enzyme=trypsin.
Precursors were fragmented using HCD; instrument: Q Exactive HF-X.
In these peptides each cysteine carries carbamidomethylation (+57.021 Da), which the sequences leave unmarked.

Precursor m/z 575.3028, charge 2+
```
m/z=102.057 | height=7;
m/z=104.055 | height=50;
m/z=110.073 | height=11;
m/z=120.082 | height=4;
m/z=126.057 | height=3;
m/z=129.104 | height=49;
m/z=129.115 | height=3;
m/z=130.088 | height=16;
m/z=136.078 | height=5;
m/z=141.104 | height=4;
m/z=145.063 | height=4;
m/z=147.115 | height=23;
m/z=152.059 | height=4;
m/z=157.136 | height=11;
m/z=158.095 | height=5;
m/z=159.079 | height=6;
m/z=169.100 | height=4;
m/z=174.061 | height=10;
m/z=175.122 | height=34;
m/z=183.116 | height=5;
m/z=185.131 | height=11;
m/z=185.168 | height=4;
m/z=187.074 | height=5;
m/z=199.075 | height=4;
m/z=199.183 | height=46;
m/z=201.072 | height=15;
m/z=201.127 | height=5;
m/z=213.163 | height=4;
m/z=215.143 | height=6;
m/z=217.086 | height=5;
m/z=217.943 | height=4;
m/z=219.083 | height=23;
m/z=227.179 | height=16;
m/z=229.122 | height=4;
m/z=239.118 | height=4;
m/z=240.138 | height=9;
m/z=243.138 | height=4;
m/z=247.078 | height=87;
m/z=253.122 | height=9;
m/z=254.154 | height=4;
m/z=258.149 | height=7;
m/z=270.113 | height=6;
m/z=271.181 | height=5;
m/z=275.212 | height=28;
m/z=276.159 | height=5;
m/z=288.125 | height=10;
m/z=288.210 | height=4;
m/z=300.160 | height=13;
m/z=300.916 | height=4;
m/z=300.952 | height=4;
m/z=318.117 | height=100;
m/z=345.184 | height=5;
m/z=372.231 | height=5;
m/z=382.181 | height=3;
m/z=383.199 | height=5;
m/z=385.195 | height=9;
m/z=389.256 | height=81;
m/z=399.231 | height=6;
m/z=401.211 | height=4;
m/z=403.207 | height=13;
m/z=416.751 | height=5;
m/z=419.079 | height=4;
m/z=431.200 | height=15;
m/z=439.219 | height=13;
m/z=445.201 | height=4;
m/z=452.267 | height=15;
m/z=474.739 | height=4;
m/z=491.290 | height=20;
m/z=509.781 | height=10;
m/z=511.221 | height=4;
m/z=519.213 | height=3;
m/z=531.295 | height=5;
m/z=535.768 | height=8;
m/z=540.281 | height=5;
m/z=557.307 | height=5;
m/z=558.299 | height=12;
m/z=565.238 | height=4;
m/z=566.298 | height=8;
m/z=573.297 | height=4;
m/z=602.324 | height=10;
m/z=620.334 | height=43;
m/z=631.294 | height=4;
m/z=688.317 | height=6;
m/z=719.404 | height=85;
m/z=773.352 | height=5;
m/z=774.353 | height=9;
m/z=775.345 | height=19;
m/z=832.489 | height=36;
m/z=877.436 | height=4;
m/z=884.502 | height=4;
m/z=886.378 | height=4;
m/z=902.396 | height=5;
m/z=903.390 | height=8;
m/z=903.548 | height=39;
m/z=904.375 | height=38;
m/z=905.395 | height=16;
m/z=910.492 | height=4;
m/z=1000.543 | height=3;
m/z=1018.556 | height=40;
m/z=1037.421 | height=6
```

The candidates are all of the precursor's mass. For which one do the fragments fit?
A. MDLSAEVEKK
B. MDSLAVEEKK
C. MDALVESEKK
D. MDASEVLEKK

(C)
The counts of b and y ions that match are 6 for A, 6 for B, 12 for C and 8 for D.

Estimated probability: 99%
Labelled peaks: 102.06 E immonium, 104.06 M immonium, 129.10 y1-H2O, 130.09 y1-NH3, 147.12 y1, 157.14 internal AL-CO, 159.08 internal DA-CO, 185.13 internal AL, 185.17 internal LV-CO, 187.07 internal DA, 199.08 internal ES-H2O, 201.13 internal VE-CO, 213.16 internal LV, 217.09 internal ES, 219.08 a2, 229.12 internal VE, 240.14 internal EK-H2O, 247.08 b2, 258.15 internal EK, 275.21 y2, 300.16 internal DAL, 318.12 b3, 345.18 internal SEK, 399.23 internal DALV, 403.21 a4, 416.75 y7++, 431.20 b4, 445.20 internal VESE, 452.27 y8++, 491.29 y4, 509.78 y9++, 566.30 precursor-H2O++, 602.32 y5-H2O, 620.33 y5, 719.40 y6, 832.49 y7, 1000.54 y9-H2O, 1018.56 y9